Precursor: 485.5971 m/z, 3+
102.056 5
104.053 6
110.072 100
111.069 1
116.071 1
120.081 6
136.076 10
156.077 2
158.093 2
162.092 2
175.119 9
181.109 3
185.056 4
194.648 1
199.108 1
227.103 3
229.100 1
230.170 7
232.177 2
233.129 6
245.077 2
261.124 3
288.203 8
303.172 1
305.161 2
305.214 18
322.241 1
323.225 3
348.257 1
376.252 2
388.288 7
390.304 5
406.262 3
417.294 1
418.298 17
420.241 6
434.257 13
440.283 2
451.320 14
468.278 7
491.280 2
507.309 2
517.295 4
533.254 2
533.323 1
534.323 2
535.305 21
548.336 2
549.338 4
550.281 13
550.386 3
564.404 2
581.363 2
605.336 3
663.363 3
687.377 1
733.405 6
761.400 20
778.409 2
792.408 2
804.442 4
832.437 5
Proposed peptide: [+304.2071]-YHYNVADIR
How sure: low, 45%
Other contenders: [+304.2071]-YHYNVADLR (low, 45%)
Annotated peaks for the leading candidate:
mz,ion
175.119,y1
288.203,y2
687.377,y6
468.278,b1
605.336,b2
303.172,b2^2
158.093,y1-NH3
832.437,y7-H2O
440.283,a1
110.072,H immonium
136.076,Y immonium
305.214,cleaved tag

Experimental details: Sample source (organism): Arabidopsis thaliana. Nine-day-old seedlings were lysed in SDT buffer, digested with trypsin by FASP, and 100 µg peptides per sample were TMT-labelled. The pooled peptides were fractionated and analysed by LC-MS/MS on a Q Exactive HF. Sample details: material: seedlings; medium: MS solid medium. Enzymatic digestion was performed using trypsin. MS/MS on Q Exactive HF, fragmentation by HCD.